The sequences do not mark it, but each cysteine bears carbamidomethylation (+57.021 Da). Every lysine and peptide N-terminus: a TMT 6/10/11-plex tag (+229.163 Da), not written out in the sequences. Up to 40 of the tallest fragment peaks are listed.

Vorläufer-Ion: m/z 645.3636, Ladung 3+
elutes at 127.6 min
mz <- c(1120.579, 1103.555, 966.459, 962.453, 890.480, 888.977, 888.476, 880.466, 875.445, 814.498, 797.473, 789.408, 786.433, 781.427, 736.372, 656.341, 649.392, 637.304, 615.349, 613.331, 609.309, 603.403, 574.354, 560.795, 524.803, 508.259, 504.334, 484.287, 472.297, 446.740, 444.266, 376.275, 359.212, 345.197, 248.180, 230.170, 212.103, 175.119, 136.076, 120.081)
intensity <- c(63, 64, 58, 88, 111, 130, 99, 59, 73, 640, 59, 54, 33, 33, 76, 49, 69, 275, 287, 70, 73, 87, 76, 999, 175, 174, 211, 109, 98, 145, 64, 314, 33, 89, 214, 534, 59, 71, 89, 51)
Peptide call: YDEVRLDPNVQK 0.99
Calculated mass: 1933.0675 Da | Mass error: +0.8 ppm | Cleavages seen: 8 of 11 | Protein match: Parafibromin (CDC73, Q6P1J9) | Position in protein: 480-491 | Residues the ladder does not order: Y1-D2, L6-D7, P8-N9
Fragment assignments:
Imm-Y 136.076
int. PN 212.103
cleaved tag 230.170
y1 376.275
b5^2 446.740
int. VRLD 484.287
y2 504.334
b2 508.259
b7^2 560.795
y3 603.403
a3 609.309
b3 637.304
y9^2 649.392
b4 736.372
y5-17 797.473
y5 814.498
b5-17 875.445
b7-17 1103.555
b7 1120.579

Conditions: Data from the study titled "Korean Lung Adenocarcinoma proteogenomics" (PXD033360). Sample organism: Homo sapiens. Sample conditions: material: lung tissue; clinical group: never-smoker lung adenocarcinoma without EGFR or ALK alteration; extract: tryptic peptides, high-pH reversed-phase fraction, global proteome; fraction: 10. enzyme=trypsin. Spectra were acquired by HCD fragmentation; the instrument was Q Exactive.